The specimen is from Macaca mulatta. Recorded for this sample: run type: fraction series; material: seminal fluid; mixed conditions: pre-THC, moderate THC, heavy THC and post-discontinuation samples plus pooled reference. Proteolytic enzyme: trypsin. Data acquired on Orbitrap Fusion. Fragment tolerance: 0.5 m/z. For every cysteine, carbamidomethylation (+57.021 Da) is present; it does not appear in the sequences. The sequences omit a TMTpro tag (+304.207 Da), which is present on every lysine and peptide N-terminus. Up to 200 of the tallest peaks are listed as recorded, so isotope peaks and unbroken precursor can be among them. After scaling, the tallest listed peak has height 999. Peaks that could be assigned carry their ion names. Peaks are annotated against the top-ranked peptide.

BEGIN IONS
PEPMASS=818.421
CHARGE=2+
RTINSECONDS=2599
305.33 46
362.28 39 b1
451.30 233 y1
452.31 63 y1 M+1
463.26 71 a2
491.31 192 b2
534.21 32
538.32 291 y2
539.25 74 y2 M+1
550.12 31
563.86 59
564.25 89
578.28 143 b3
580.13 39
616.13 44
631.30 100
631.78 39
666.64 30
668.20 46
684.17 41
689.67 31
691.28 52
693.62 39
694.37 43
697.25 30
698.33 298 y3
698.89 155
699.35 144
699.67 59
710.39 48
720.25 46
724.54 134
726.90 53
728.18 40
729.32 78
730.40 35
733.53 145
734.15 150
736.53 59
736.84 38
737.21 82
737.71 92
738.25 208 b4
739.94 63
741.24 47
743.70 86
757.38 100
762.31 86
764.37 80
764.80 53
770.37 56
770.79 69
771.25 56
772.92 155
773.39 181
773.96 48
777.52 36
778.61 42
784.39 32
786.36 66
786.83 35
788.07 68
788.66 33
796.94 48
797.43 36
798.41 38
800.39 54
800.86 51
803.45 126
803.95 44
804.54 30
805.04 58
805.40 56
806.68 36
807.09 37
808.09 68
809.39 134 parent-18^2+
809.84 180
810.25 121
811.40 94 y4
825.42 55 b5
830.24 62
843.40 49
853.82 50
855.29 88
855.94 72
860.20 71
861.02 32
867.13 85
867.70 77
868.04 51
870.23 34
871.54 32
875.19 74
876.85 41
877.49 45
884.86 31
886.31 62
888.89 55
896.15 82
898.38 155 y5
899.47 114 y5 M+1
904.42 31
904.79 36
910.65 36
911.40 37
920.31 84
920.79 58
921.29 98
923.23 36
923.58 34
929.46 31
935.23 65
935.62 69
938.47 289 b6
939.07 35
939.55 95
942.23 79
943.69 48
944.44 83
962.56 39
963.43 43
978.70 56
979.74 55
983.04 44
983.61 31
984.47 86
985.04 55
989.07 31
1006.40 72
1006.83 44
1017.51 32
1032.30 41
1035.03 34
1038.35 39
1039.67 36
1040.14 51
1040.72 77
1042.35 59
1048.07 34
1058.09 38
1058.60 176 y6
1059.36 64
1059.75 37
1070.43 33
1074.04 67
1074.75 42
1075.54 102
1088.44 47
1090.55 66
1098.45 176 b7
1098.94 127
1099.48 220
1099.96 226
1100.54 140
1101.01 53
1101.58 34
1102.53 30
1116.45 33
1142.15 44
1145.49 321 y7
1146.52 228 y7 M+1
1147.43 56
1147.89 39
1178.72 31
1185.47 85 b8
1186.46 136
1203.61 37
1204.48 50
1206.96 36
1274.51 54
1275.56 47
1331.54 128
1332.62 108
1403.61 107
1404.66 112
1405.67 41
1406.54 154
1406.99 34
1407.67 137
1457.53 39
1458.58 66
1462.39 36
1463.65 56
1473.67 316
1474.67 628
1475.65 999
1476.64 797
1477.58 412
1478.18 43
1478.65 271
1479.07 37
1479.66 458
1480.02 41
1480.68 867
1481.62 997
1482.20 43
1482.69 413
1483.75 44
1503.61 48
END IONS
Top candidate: GESCSLCSK - almost certain, 99%
Theoretical neutral mass: 1634.8253 Da
Explained intensity: 17%
Bonds covered: 8 of 8
Order taken from the database: none